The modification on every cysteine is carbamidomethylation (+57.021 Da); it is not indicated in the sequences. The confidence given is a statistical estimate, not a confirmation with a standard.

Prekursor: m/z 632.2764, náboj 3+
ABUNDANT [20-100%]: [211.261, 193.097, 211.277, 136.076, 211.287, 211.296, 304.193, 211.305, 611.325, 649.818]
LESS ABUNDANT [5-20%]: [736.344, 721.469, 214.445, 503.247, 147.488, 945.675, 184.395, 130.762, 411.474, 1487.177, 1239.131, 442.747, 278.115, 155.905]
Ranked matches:
  GYGM[Oxidation]GDAGQAM[Oxidation]NVAHQQK	0.60
  none of these	0.40
Observed mass: 1893.807 Da
Peaks accounted for:
y5 611.325
y12++ 649.818
b3 278.115
a2 193.097
imm Y 136.076

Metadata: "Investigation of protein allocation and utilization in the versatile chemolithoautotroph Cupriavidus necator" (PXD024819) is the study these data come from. In terms of species, the sample is from Cupriavidus necator H16. Sample details: strain: H16 (DSM 428); genome: GCA_000009285.2; material: whole cells; setting: chemostat steady state; medium: minimal medium, ammonium limitation (fructose carbon source); dilution rate: 0.25 per hour. Enzymatic digestion was performed using trypsin. Acquisition details: instrument Q Exactive HF, fragmentation HCD.